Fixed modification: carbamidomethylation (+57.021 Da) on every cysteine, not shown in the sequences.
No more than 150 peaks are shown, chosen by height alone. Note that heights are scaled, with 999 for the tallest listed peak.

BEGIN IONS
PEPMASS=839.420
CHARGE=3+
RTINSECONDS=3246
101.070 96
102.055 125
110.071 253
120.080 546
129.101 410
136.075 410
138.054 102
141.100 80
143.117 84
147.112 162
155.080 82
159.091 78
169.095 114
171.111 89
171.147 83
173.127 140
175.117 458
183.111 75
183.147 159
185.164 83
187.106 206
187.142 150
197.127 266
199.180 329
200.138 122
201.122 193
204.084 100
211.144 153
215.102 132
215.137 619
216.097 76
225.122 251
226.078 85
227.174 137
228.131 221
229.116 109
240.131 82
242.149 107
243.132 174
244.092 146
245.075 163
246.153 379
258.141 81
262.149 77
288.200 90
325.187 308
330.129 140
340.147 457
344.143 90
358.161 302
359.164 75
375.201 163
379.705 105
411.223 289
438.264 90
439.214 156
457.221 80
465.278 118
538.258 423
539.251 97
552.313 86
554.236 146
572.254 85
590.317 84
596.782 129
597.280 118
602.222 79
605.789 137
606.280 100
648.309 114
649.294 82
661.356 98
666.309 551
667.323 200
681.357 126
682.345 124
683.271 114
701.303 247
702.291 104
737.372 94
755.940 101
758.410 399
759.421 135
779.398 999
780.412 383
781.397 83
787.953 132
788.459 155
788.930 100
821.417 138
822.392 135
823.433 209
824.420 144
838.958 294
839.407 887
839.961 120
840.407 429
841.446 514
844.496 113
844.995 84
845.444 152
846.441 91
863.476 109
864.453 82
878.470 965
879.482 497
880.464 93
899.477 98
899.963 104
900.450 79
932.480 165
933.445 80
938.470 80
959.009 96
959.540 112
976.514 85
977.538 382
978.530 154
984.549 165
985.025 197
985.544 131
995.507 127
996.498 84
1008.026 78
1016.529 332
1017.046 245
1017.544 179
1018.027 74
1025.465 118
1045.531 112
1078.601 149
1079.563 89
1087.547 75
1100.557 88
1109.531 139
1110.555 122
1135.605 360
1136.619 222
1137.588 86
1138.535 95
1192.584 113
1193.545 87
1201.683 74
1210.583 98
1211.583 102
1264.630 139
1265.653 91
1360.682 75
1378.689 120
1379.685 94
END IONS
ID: ELDVDEPLNLNEGTVVLQYEAR
Certainty: confident, 99%
Chemical formula: C109H174N28O40 | Calculated monoisotopic mass: 2515.2442 Da | Intensity explained: 46% | Backbone bonds with an ion: 18 of 21 | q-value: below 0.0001 | Neutral mass: 2515.238 Da | Residues whose order the peaks leave open: E1-L2, P7-N9
Interpreted peaks: 175.117: y1 | 246.153: y2 | 375.201: y3 | 538.258: y4 | 666.309: y5 | 779.398: y6 | 878.470: y7 | 977.538: y8 | 1078.601: y9 | 1135.605: y10 | 1264.630: y11 | 1378.689: y12 | 243.132: b2 | 358.161: b3 | 457.221: b4 | 572.254: b5 | 701.303: b6 | 1025.465: b9 | 1138.535: b10 | 648.309: y5-H2O | 649.294: y5-NH3 | 959.540: y8-H2O | 1360.682: y12-H2O | 737.372: y13-H2O^2+ | 899.477: y16-H2O^2+ | 899.963: y16-NH3^2+ | 225.122: b2-H2O | 340.147: b3-H2O | 439.214: b4-H2O | 554.236: b5-H2O | 683.271: b6-H2O | 102.055: a1 | 215.137: a2 | 1110.555: a10 | 173.127: TV-CO internal | 183.111: TV-H2O internal | 183.147: PL-CO internal | 187.106: DV-CO internal | 200.138: LN-CO internal | 201.122: TV internal | 211.144: PL internal | 215.102: DV internal | 216.097: NE-CO internal | 228.131: LN internal | 229.116: LD internal | 240.131: GTV-H2O internal | 242.149: LQ internal | 244.092: NE internal | 245.075: DE internal | 258.141: GTV internal | 325.187: PLN internal | 330.129: DVD internal | 344.143: VDE internal | 552.313: PLNLN internal | 681.357: PLNLNE internal | 101.070: Q immonium | 136.075: Y immonium | 359.164: b3 iso1 | 1379.685: y12 iso1

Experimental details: Sample: Arabidopsis thaliana. Sample details: strain: Col-0; material: seedling nuclei; time: 15-day-old seedlings; medium: MS medium with 1% sucrose; extract: nuclear protein extract. Proteolytic enzyme: trypsin. Instrument of acquisition: Q Exactive Plus.